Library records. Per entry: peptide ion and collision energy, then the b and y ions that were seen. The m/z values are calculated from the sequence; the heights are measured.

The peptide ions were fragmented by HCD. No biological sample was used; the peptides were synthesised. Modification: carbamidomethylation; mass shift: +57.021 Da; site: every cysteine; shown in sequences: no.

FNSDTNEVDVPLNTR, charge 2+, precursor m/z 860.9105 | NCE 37
(175.119, 1100) "y1"
(262.119, 1999) "b2"
(276.167, 700) "y2"
(349.151, 400) "b3"
(390.210, 600) "y3"
(464.178, 300) "b4"
(503.294, 400) "y4"
(565.225, 200) "b5"
(600.346, 9999) "y5"
(699.415, 7299) "y6"
(808.311, 100) "b7"
(814.442, 3401) "y7"
(913.510, 2199) "y8"
(1042.553, 1000) "y9"
(1156.596, 1100) "y10"
(1257.643, 800) "y11"
(1372.670, 300) "y12"
(1459.702, 500) "y13"

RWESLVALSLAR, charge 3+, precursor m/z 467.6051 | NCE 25
(175.119, 400) "y1"
(223.640, 200) "y4^2+"
(246.156, 800) "y2"
(280.182, 800) "y5^2+"
(315.700, 300) "y6^2+"
(336.677, 200) "b5^2+"
(359.240, 1800) "y3"
(365.235, 300) "y7^2+"
(386.211, 900) "b6^2+"
(421.730, 1100) "b7^2+"
(446.272, 9198) "y4"
(472.230, 200) "b3"
(478.272, 100) "b8^2+"
(521.788, 300) "b9^2+"
(559.262, 1800) "b4"
(559.356, 5000) "y5"
(630.393, 8398) "y6"
(672.346, 9999) "b5"
(729.462, 1200) "y7"
(771.415, 4899) "b6"
(842.452, 4499) "b7"
(955.536, 200) "b8"

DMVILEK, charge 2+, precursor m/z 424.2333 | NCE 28
(147.113, 1100) "y1"
(247.075, 4599) "b2"
(276.155, 1899) "y2"
(301.200, 200) "y5^2+"
(346.143, 1000) "b3"
(366.720, 200) "y6^2+"
(389.239, 3200) "y3"
(459.227, 200) "b4"
(502.324, 5600) "y4"
(601.392, 9999) "y5"
(732.432, 200) "y6"

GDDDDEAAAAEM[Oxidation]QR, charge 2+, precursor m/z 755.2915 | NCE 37
(173.056, 4882) "b2"
(175.119, 6977) "y1"
(288.083, 4650) "b3"
(303.178, 2325) "y2"
(403.110, 2790) "b4"
(450.213, 3257) "y3"
(518.137, 1628) "b5"
(579.255, 3952) "y4"
(650.293, 8139) "y5"
(718.216, 930) "b7"
(721.330, 9999) "y6"
(789.253, 698) "b8"
(792.367, 9765) "y7"
(863.404, 6279) "y8"
(992.447, 2325) "y9"
(1107.474, 930) "y10"

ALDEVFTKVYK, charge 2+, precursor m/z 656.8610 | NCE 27
(147.113, 1999) "y1"
(185.128, 3899) "b2"
(300.155, 3601) "b3"
(310.176, 2900) "y2"
(409.245, 1200) "y3"
(429.198, 3798) "b4"
(442.766, 600) "y7^2+"
(452.742, 200) "b8^2+"
(507.287, 1700) "y8^2+"
(528.266, 1700) "b5"
(537.340, 1100) "y4"
(564.800, 8197) "y9^2+"
(621.342, 3701) "y10^2+"
(638.387, 2900) "y5"
(675.335, 600) "b6"
(776.383, 500) "b7"
(785.456, 9999) "y6"
(884.524, 4899) "y7"
(904.477, 500) "b8"
(1003.546, 2300) "b9"
(1013.567, 2900) "y8"
(1128.594, 8998) "y9"
(1166.609, 1200) "b10"

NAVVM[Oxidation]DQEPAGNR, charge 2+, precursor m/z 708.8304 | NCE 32
(175.119, 700) "y1"
(186.087, 6000) "b2"
(285.156, 9999) "b3"
(289.162, 300) "y2"
(346.183, 1800) "y3"
(384.224, 1200) "b4"
(417.220, 400) "y4"
(514.273, 9799) "y5"
(517.222, 800) "y9^2+"
(531.260, 300) "b5"
(566.756, 600) "y10^2+"
(643.316, 2099) "y6"
(771.374, 3601) "y7"
(886.401, 6000) "y8"
(903.388, 300) "b8"
(1033.437, 5898) "y9"
(1132.505, 6201) "y10"
(1231.574, 800) "y11"

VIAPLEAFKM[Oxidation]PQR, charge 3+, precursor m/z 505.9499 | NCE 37
(175.119, 3798) "y1"
(200.619, 200) "y3^2+"
(213.160, 9999) "b2"
(284.197, 900) "b3"
(303.178, 400) "y2"
(338.184, 400) "y5^2+"
(400.230, 7900) "y3"
(411.718, 800) "y6^2+"
(447.237, 1200) "y7^2+"
(511.758, 2400) "y8^2+"
(547.266, 3798) "y4"
(568.300, 2500) "y9^2+"
(616.826, 7299) "y10^2+"
(652.345, 3999) "y11^2+"
(675.361, 3701) "y5"
(822.429, 3798) "y6"
(893.466, 4699) "y7"
(1022.509, 3701) "y8"
(1135.593, 1899) "y9"
(1232.646, 300) "y10"

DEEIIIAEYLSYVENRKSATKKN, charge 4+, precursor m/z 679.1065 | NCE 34
(133.061, 2600) "y1"
(245.077, 9999) "b2"
(261.156, 1600) "y2"
(374.119, 8500) "b3"
(389.251, 500) "y3"
(479.932, 100) "y12^3+"
(487.203, 2300) "b4"
(490.298, 200) "y4"
(508.942, 200) "y13^3+"
(523.807, 600) "y9^2+"
(561.336, 200) "y5"
(600.288, 900) "b5"
(600.992, 400) "y15^3+"
(637.862, 800) "y11^2+"
(644.006, 200) "y16^3+"
(648.367, 300) "y6"
(667.685, 400) "y17^3+"
(705.380, 500) "y18^3+"
(713.372, 300) "b6"
(719.394, 1300) "y12^2+"
(743.074, 200) "y19^3+"
(762.910, 4499) "y13^2+"
(784.409, 300) "b7"
(819.452, 2400) "y14^2+"
(900.984, 2600) "y15^2+"
(965.505, 2099) "y16^2+"
(1001.024, 5000) "y17^2+"
(1057.566, 1999) "y18^2+"
(1114.108, 400) "y19^2+"

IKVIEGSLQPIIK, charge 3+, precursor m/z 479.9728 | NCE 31
(147.113, 1400) "y1"
(235.670, 1400) "y4^2+"
(242.186, 1200) "b2"
(260.197, 3000) "y2"
(341.255, 600) "b3"
(356.242, 100) "y6^2+"
(364.221, 300) "b7^2+"
(373.281, 500) "y3"
(454.339, 500) "b4"
(470.334, 9999) "y4"
(583.381, 500) "b5"
(598.392, 1800) "y5"
(640.403, 400) "b6"
(662.914, 300) "y12^2+"
(711.476, 1200) "y6"
(727.435, 3000) "b7"
(798.508, 300) "y7"
(840.519, 1200) "b8"
(855.530, 1100) "y8"
(968.578, 500) "b9"
(984.572, 400) "y9"
(1097.656, 100) "y10"

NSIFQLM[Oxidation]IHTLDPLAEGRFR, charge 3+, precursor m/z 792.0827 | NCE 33
(175.119, 700) "y1"
(202.082, 4499) "b2"
(268.159, 500) "y4^2+"
(315.166, 4299) "b3"
(322.187, 300) "y2"
(368.198, 100) "y6^2+"
(462.235, 500) "b4"
(473.267, 9999) "y8^2+"
(530.780, 200) "y9^2+"
(535.310, 900) "y4"
(587.322, 400) "y10^2+"
(590.293, 300) "b5"
(637.846, 1200) "y11^2+"
(664.353, 300) "y5"
(703.377, 100) "b6"
(706.376, 2300) "y12^2+"
(735.390, 300) "y6"
(762.918, 1600) "y13^2+"
(836.435, 1600) "y14^2+"
(892.977, 1600) "y15^2+"
(945.526, 9701) "y8"
(948.980, 600) "b17^2+"
(957.007, 1300) "y16^2+"
(1030.541, 2500) "y17^2+"
(1060.553, 300) "y9"
(1087.083, 400) "y18^2+"
(1173.637, 200) "y10"
(1274.685, 100) "y11"

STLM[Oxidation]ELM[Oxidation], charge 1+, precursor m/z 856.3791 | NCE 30
(166.053, 9999) "y1"
(279.137, 9555) "y2"
(302.171, 5112) "b3"
(449.206, 8666) "b4"
(555.215, 6220) "y4"
(578.249, 9999) "b5"
(668.299, 2666) "y5"
(691.333, 1999) "b6"

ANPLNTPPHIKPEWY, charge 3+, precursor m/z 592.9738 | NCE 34
(182.081, 6699) "y1"
(186.087, 7499) "b2"
(283.140, 700) "b3"
(368.160, 3798) "y2"
(486.751, 1600) "y7^2+"
(497.203, 100) "y3"
(510.267, 200) "b5"
(535.277, 1999) "y8^2+"
(583.803, 9999) "y9^2+"
(594.256, 3601) "y4"
(634.327, 1200) "y10^2+"
(691.349, 1500) "y11^2+"
(722.351, 2600) "y5"
(747.891, 1300) "y12^2+"
(796.417, 1500) "y13^2+"
(835.435, 1200) "y6"
(972.494, 1100) "y7"
(1069.547, 2300) "y8"
(1166.599, 4599) "y9"
(1267.647, 400) "y10"
(1381.690, 600) "y11"

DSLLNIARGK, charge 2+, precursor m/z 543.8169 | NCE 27
(203.066, 1379) "b2"
(204.134, 690) "y2"
(316.150, 5000) "b3"
(329.703, 345) "y6^2+"
(360.235, 517) "y3"
(386.245, 2069) "y7^2+"
(429.234, 1207) "b4"
(431.272, 3276) "y4"
(442.787, 2932) "y8^2+"
(486.303, 3103) "y9^2+"
(543.277, 862) "b5"
(656.361, 517) "b6"
(658.399, 9999) "y6"
(771.484, 6376) "y7"
(883.500, 517) "b8"
(884.568, 862) "y8"
(940.521, 345) "b9"

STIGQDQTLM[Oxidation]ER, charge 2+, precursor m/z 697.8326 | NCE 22
(175.119, 700) "y1"
(189.087, 1400) "b2"
(302.171, 700) "b3"
(304.162, 1300) "y2"
(359.193, 1000) "b4"
(451.197, 2400) "y3"
(487.251, 900) "b5"
(518.740, 600) "y8^2+"
(547.251, 2400) "y9^2+"
(564.281, 1600) "y4"
(602.278, 800) "b6"
(603.793, 9999) "y10^2+"
(654.317, 700) "y11^2+"
(665.329, 2500) "y5"
(730.337, 500) "b7"
(793.387, 2199) "y6"
(831.384, 400) "b8"
(908.414, 5800) "y7"
(944.468, 400) "b9"
(1036.473, 1999) "y8"
(1091.504, 300) "b10"
(1093.494, 9501) "y9"
(1206.578, 900) "y10"
(1220.546, 200) "b11"